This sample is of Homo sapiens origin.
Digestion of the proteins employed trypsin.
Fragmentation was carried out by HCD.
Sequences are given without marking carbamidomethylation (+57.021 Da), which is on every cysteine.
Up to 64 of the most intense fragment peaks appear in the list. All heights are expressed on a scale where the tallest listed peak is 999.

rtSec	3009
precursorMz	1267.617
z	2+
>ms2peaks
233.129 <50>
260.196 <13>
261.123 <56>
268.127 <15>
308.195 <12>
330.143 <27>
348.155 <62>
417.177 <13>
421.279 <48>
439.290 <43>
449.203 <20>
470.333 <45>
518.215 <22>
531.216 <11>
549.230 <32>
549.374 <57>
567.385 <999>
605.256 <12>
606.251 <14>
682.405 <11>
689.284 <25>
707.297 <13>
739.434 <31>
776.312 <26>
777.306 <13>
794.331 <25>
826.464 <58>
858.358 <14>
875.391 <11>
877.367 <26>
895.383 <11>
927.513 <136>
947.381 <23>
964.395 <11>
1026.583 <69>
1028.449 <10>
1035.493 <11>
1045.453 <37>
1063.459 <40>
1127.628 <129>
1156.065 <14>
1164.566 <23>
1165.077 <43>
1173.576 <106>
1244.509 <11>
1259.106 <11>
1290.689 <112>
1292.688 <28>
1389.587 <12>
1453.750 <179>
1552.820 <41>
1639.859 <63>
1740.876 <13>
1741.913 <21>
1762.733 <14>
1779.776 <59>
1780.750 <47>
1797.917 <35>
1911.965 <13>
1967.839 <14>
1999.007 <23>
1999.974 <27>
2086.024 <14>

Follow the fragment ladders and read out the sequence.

Precursor m/z = 1267.617, charge = 2+, neutral mass = 2533.219 Da.

y-ion series, C-terminus onward, starting at 19.018 (water plus a proton):
y2 260.196: +241.178 = a gap that fits K + L/I (order open)
y4 470.333: +210.137 = a gap that fits L/I + P (order open)
y5 567.385: +97.052 = P
y6 682.405: +115.020 = D
y7 739.434: +57.029 = G
y8 826.464: +87.030 = S
y9 927.513: +101.049 = T
y10 1026.583: +99.070 = V
y11 1127.628: +101.045 = T
y12 1290.689: +163.061 = Y
y13 1453.750: +163.061 = Y
y14 1552.820: +99.070 = V
y15 1639.859: +87.039 = S
y17 1797.917: +158.058 = a gap that fits A + S, or G + T (order open)
y18 1911.965: +114.048 = N
y19 1999.007: +87.042 = S
y20 2086.024: +87.017 = S
From: last y ion; to: whole peptide (MH+); difference: 448.20 = residues not identified by this step

b series from the N-terminal end, starting value H+ (1.007):
b? 449.203: +448.196 = residues not identified by this step
b? 794.331: +345.128 = residues not identified by this step
b? 895.383: +101.052 = T
b? 1967.839: +1072.456 = residues not identified by this step

Joining the ladders at b 794.331 and y 1797.917: 57.01 = G

The steps fix <gap 448.196>SSNGTSVYYTVTSGDP<gap 210.137><gap 241.178>, where a mass stands for residues that they leave open.

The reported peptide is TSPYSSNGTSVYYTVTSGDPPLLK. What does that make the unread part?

448.196 = TSPY (calculated 448.196)
210.137 = PL (calculated 210.137)
241.178 = LK (calculated 241.179)
Peptide mass: 2533.222 Da (calculated).

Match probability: 0.99
Fragment annotation: 233.13: internal PY-CO, 260.20: y2, 261.12: internal PY, 268.13: b3-H2O, 308.20: internal PPL, 330.14: internal SPY-H2O, 348.16: internal SPY, 421.28: internal PPLL, 449.20: b4, 470.33: y4, 549.23: internal PYSSN, 567.39: y5, 605.26: b6-H2O, 606.25: internal PYSSNG, 682.41: y6, 739.43: y7, 776.31: b8-H2O, 777.31: b8-NH3, 794.33: b8, 826.46: y8, 877.37: b9-H2O, 895.38: b9, 927.51: y9, 964.40: b10-H2O, 1026.58: y10, 1063.46: b11-H2O, 1127.63: y11, 1164.57: y22-H2O²⁺, 1165.08: y22-NH3²⁺, 1173.58: y22²⁺, 1259.11: prec-NH3²⁺, 1290.69: y12, 1389.59: b13-H2O, 1453.75: y13, 1552.82: y14, 1639.86: y15, 1797.92: y17, 1911.97: y18, 1967.84: b19, 1999.01: y19, 2086.02: y20